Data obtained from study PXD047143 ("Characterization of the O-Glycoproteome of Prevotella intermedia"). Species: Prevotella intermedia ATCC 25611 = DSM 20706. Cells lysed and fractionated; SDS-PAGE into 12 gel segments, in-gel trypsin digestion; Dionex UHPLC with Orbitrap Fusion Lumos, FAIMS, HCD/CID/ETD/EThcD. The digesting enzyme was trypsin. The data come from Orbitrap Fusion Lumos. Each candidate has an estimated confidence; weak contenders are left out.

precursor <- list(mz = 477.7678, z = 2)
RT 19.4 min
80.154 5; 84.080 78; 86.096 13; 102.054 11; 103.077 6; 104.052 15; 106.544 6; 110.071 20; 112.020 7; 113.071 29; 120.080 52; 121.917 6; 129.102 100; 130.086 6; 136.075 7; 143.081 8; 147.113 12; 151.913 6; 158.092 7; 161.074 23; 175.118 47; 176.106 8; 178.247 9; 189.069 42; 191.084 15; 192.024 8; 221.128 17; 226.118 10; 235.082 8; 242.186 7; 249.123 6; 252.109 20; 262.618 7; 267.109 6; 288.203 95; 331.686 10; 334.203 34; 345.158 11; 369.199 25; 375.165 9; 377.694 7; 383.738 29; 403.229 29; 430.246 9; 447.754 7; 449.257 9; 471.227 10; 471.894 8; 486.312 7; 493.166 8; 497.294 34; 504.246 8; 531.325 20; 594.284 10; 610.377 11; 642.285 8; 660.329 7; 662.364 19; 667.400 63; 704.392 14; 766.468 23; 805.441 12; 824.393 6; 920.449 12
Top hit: GMVGIKGHR
Probability correct: 99%
Chemical formula: C40H71N15O10S | Error: -1.9 ppm | Matched intensity: 41% | Bonds covered: 7 of 8 | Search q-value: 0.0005 | Species: Prevotella intermedia | Measured neutral mass: 953.521 Da | Stretches of unproven order: G7-H8
Peak annotations:
  84.080 imm(K-NH3)
  86.096 imm(L/I)
  104.052 imm(M)
  110.071 imm(H)
  158.092 y1-NH3+
  161.074 a2+
  175.118 y1+
  189.069 b2+
  334.203 y6++
  345.158 b4+
  369.199 y3+
  383.738 y7++
  449.257 y8++
  497.294 y4+
  610.377 y5+
  667.400 y6+
  766.468 y7+
Probably co-isolated: KNHEEEMKDLR [z=3] - y2+ 288.203, y3+ 403.229, y4+ 531.325, y5+ 662.364, y7+ 920.449